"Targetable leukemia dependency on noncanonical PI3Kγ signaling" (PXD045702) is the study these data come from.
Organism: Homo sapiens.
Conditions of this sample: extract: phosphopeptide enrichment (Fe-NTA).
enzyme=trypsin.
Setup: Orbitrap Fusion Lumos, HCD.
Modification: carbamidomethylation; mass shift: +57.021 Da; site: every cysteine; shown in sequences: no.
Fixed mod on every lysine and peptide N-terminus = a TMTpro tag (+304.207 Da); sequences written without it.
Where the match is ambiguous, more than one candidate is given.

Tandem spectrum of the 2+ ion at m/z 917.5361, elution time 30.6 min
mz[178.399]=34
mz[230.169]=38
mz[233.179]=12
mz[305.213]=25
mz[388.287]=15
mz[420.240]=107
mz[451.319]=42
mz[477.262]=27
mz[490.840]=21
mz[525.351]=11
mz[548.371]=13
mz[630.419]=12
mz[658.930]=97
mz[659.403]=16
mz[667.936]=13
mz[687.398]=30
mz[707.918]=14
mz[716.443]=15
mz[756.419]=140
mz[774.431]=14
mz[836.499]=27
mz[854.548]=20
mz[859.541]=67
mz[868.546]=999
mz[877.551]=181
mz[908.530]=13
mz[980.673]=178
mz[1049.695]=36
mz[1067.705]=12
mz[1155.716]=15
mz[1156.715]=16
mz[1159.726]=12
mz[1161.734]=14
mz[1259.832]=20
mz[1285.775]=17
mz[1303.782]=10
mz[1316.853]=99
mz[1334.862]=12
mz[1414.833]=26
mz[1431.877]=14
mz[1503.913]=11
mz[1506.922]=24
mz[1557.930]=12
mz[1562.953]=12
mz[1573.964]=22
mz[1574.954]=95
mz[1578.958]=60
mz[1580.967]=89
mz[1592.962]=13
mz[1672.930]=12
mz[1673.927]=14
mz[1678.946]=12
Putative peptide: DGPIS[Phospho]PKK (99%)
PTMs: phosphorylation on S5 | Formula: C61[13C]21H140N13[15N]6O24P | Theoretical neutral mass: 1833.0583 Da | Share of listed intensity explained: 67% | Cleavages seen: 5 of 7 | Protein match: PH-interacting protein (PHIP, Q8WWQ0) | Observed mass: 1833.058 Da
Explained peaks: [(868.546, "parent-H3PO4++"), (980.673, "y3"), (756.419, "b5-H3PO4"), (420.240, "b1"), (1316.853, "y7-H3PO4"), (658.930, "y7-H3PO4++"), (451.319, "y1"), (1049.695, "y4-H3PO4"), (687.398, "b4"), (477.262, "b2"), (1414.833, "y7"), (305.213, "cleaved tag"), (1259.832, "y6-H3PO4"), (1285.775, "b7-H3PO4"), (659.403, "a4"), (707.918, "y7++"), (908.530, "parent-H2O++"), (630.419, "y6-H3PO4++"), (525.351, "y4-H3PO4++")]